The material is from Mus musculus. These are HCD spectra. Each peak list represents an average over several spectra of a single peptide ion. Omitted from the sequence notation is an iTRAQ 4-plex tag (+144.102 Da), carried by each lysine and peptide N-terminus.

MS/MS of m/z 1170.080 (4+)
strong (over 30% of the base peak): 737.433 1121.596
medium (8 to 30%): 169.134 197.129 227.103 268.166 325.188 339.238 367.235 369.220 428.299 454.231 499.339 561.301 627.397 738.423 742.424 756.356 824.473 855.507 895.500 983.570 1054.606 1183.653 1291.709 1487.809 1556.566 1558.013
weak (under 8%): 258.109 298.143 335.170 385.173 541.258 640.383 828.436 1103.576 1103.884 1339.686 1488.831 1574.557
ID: GLLAQDLQAESS[+79.9663]PPAS[+79.9663]PLLNGAPVQESSQPVAVPEASPPASPLR, 55%; or GLLAQDLQAES[+79.9663]SPPAS[+79.9663]PLLNGAPVQESSQPVAVPEASPPASPLR, 10%
Fragment annotation under the best match: 1121.596 is y11, 737.433 is y7, 268.166 is APV internal, 169.134 is PV-CO internal, 1183.653 is b10, 197.129 is PV internal, 742.424 is b6, 325.188 is PVQ internal, 983.570 is b8, 895.500 is y9, 561.301 is y11(2+), 227.103 is PE internal, 428.299 is b3, 454.231 is PVQE internal, 369.220 is y7(2+), 367.235 is PVAV internal, 824.473 is y8, 627.397 is b5, 1487.809 is y15, 499.339 is b4, 1054.606 is b9, 855.507 is b7, 1291.709 is y13, 1103.576 is y11-H2O, 640.383 is y6, 541.258 is PVQES internal, 1339.686 is b12-H3PO4, 1488.831 is y15 M+1, 385.173 is PEAS internal, 298.143 is PEA internal, 258.109 is QE internal